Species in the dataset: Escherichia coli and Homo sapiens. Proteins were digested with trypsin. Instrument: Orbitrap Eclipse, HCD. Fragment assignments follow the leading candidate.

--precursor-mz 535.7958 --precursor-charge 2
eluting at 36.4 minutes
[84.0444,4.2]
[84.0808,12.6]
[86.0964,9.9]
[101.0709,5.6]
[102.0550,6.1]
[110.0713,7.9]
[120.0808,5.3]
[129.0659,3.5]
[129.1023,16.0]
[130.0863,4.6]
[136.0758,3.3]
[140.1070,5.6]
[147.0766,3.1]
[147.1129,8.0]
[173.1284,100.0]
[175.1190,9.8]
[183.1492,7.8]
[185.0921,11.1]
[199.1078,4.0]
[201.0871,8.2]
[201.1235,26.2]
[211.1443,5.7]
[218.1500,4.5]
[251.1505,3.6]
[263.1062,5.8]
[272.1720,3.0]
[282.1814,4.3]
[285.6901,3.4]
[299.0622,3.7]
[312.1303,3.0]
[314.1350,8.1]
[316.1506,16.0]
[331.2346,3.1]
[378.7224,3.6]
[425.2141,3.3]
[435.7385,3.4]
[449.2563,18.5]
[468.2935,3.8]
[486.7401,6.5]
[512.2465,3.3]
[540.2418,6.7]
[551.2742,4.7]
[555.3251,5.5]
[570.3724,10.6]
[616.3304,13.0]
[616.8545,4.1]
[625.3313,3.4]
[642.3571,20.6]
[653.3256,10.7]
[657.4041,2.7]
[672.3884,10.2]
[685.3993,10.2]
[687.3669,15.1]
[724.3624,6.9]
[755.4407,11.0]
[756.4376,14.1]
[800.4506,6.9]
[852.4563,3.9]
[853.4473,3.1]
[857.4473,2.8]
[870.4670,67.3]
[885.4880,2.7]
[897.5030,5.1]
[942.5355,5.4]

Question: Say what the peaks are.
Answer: y1 +K (147.1129), y2 +A (218.1500), y3 +L (331.2346), y4 +H (468.2935), y5 +S (555.3251), y6 +S (642.3571), y7 +L (755.4407), y8 +D (870.4670), y8²⁺ (435.7385), b2 +TV (201.1235), b3 +D (316.1506), b8 (853.4473), y1-H2O (129.1023), y1-NH3 (130.0863), y6-NH3 (625.3313), y8-H2O (852.4563), a2 (173.1284), internal HL (251.1505), internal SSH (312.1303), internal LSSH (425.2141), immonium K-NH3 (84.0808), immonium L/I (86.0964), immonium H (110.0713)

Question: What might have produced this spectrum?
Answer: TVDLSSHLAK (confidence 99%)

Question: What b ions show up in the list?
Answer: b2, b3 and b8.

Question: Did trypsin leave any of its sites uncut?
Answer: No missed sites.